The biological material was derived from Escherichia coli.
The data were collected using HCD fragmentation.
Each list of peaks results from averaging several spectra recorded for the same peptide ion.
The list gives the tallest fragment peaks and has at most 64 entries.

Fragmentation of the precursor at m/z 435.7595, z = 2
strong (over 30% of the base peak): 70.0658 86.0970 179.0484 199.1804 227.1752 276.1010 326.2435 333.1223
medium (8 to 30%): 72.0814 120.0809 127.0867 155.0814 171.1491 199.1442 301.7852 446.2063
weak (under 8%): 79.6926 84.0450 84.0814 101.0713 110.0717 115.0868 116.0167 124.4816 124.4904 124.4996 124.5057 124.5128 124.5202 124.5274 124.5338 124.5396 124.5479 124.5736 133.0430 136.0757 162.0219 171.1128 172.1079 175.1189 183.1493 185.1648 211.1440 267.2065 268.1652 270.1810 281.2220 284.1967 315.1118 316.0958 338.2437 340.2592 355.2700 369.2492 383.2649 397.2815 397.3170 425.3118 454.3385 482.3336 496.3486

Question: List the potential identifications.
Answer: LLVVIGPC(+57.02), confident

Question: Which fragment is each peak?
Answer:
179.0484 → y1
276.1010 → y2
333.1223 → y3
446.2063 → y4
227.1752 → b2
326.2435 → b3
425.3118 → b4
315.1118 → y3-H2O
199.1804 → a2
397.3170 → a4
127.0867 → int GP-CO
155.0814 → int GP
171.1128 → int IG
171.1491 → int VV-CO
199.1442 → int VV
268.1652 → int IGP
270.1810 → int VIG
369.2492 → int VVIG
70.0658 → immonium P
72.0814 → immonium V
86.0970 → immonium L/I
133.0430 → immonium C(cam)

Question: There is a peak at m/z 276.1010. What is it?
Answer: The peak at m/z 276.1010 is assigned to y2, which represents the last 2 residues (PC), charge 1+.

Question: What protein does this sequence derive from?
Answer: Phospho-2-dehydro-3-deoxyheptonate aldolase, Phe-sensitive (aroG, P0AB91), residues 54 to 61.

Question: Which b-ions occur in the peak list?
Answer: b2, b3 and b4.